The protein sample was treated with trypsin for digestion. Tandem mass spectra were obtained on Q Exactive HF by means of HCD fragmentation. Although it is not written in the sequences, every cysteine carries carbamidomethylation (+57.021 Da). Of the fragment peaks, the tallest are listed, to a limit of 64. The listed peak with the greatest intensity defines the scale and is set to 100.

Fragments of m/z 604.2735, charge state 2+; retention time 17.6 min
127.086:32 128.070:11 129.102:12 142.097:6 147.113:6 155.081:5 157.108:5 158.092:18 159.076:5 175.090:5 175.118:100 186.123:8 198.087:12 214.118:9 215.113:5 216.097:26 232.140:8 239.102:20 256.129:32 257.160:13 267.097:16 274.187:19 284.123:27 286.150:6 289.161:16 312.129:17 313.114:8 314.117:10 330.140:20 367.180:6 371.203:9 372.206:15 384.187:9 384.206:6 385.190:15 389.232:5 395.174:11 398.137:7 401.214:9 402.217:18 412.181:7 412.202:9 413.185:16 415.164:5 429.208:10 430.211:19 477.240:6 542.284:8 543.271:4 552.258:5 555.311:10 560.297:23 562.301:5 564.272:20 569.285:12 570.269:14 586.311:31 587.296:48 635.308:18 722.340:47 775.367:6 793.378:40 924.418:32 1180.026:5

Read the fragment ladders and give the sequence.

The 2+ precursor ion, m/z 604.2735, has neutral mass 1206.532 Da.

From the C-terminus, the y series, with water plus one proton (19.018) as its origin:
y1 175.118: +156.100 = R
y ion 477.240: +302.122 = a stretch of undetermined residues
y ion 564.272: +87.032 = S
y ion 635.308: +71.036 = A
y ion 722.340: +87.032 = S
y ion 793.378: +71.038 = A
y ion 924.418: +131.040 = M
From the final y ion to the full peptide (MH+): 283.12 = possibly P + W

Start at 1.007 (a proton) and follow the b series from the N-terminus:
b ion 155.081: +154.074 = possibly G + P
b ion 284.123: +129.042 = E
b ion 415.164: +131.041 = M

That gives [gap 154.074]EMASAS[gap 302.122]R; these steps do not settle the rest.

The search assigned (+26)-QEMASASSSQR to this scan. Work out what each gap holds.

154.074 Da is (+26)-Q, whose residues add up to 154.074.
302.122 Da is SSQ, whose residues add up to 302.123.
Its calculated mass is 1206.530 Da, and the precursor gives 1206.532.

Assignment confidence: probable
Marked peaks: {"a1+": 127.086, "b1+": 155.081, "y1-H2O+": 157.108, "y1-NH3+": 158.092, "int(AS)": 159.076, "y1+": 175.118, "int(SQ-H2O)": 198.087, "int(SQ)": 216.097, "a2+": 256.129, "b2-NH3+": 267.097, "b2+": 284.123, "y2-NH3+": 286.150, "b3-NH3+": 398.137, "b3+": 415.164, "y4+": 477.240, "y5+": 564.272, "y6+": 635.308, "y7+": 722.340, "y8-H2O+": 775.367, "y8+": 793.378, "y9+": 924.418}